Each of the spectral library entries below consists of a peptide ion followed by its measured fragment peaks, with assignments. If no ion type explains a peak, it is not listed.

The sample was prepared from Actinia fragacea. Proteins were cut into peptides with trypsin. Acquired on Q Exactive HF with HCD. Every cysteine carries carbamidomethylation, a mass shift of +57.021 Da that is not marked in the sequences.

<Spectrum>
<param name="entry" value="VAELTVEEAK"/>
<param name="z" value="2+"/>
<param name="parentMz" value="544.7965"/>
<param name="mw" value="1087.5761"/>
<mz>102.055 129.103 130.087 143.118 147.113 171.113 200.140 201.124 218.150 300.155 329.183 347.193 476.236 575.304 676.354 789.436 900.472 918.477 989.515</mz>
<abundance>261 1000 215 648 388 714 145 228 179 261 93 112 210 168 550 301 94 373 278</abundance>
<annotation>"imm E" "y1-H2O" "y1-NH3" "a2" "y1" "b2" "y2-H2O" "y2-NH3" "y2" "b3" "y3-H2O" "y3" "y4" "y5" "y6" "y7" "y8-H2O" "y8" "y9"</annotation>
</Spectrum>
Est. probability: 0.99